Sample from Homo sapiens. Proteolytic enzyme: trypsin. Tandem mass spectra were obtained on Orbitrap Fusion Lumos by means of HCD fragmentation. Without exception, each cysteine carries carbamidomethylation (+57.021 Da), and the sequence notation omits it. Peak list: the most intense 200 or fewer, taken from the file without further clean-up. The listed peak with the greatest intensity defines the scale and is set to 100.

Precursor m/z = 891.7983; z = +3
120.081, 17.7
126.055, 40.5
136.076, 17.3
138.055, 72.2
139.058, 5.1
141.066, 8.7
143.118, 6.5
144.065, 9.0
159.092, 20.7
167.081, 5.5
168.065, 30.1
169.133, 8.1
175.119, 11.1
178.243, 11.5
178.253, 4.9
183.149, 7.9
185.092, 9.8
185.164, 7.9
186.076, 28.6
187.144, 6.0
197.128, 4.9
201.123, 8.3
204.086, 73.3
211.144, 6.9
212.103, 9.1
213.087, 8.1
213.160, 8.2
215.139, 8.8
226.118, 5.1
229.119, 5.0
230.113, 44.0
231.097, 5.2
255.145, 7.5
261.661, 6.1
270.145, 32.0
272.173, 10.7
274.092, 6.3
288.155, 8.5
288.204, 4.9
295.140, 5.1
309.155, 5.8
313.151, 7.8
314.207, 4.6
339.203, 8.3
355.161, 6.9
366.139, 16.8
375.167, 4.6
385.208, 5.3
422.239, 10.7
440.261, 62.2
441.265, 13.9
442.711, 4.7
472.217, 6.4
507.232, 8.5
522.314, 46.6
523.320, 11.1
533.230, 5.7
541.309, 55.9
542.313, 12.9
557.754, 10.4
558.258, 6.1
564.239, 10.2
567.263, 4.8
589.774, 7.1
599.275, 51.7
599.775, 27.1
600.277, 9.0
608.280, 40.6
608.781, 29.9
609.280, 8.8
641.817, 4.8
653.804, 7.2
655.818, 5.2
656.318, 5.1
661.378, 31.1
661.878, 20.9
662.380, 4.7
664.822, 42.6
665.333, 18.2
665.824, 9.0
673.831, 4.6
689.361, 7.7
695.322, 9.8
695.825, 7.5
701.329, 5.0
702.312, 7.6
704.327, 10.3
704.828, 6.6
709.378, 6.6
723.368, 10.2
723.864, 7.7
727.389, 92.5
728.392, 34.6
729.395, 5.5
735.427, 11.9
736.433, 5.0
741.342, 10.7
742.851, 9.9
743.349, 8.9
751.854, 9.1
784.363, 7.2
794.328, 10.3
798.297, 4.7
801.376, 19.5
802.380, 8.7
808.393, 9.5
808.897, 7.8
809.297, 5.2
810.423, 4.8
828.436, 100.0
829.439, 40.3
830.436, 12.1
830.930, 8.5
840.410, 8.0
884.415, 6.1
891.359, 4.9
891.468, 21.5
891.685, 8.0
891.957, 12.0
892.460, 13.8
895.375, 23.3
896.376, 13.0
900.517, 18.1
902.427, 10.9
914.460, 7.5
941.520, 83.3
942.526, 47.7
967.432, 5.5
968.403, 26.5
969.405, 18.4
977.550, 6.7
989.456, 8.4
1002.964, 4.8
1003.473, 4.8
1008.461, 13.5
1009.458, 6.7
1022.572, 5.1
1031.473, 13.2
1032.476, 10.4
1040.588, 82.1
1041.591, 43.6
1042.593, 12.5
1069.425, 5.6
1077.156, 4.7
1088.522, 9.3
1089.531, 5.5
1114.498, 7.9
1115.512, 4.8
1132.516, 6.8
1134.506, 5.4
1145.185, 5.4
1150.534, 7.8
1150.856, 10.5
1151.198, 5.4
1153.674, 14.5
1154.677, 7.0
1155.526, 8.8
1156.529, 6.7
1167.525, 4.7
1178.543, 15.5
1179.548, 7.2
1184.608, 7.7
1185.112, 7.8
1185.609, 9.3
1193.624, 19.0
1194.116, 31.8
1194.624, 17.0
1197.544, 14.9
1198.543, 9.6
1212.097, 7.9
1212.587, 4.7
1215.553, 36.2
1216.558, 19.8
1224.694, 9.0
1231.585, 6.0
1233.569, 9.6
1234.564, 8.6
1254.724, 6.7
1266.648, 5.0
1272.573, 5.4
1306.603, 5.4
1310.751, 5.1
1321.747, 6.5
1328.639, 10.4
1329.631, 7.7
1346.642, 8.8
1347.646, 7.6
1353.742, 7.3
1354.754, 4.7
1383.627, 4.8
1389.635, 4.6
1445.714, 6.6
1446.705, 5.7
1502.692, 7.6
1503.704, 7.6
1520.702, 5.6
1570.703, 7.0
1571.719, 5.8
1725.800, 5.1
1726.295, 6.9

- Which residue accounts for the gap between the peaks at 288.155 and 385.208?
  The step is 97.053; proline (P) has residue mass 97.053 and matches it.

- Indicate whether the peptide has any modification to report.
  No, none.

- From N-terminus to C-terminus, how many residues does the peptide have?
  24 amino acid residues.

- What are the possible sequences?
  SSIPPYNTEVTETTIVITWTPAPR, 0.99

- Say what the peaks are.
  175.119 (y1+), 272.173 (y2+), 440.261 (y4+), 541.309 (y5+), 727.389 (y6+), 828.436 (y7+), 941.520 (y8+), 1040.588 (y9+), 1153.674 (y10+), 1254.724 (y11+), 1193.624 (y21++), 288.155 (b3+), 385.208 (b4+), 989.456 (b9+), 1088.522 (b10+), 1520.702 (b14+), 255.145 (y2-NH3+), 709.378 (y6-H2O+), 810.423 (y7-H2O+), 1022.572 (y9-H2O+), 1184.608 (y21-H2O++), 270.145 (b3-H2O+), 1502.692 (b14-H2O+), 314.207 (internal TIV), 375.167 (internal PYN), 472.217 (internal PPYN), 702.312 (internal PPYNTE), 704.327 (internal PYNTEV), 136.076 (imm. Y), 159.092 (imm. W), 441.265 (y4+ M+1), 542.313 (y5+ M+1), 728.392 (y6+ M+1), 729.395 (y6+ M+2), 829.439 (y7+ M+1), 830.436 (y7+ M+2), 942.526 (y8+ M+1), 1041.591 (y9+ M+1), 1042.593 (y9+ M+2), 1089.531 (b10+ M+1), 1154.677 (y10+ M+1), 1185.112 (y21-H2O++ M+1), 1185.609 (y21-H2O++ M+2), 1194.116 (y21++ M+1), 1194.624 (y21++ M+2), 1503.704 (b14-H2O+ M+1)

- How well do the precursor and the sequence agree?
  theoretical_mz=891.7972; error=+1.2 ppm.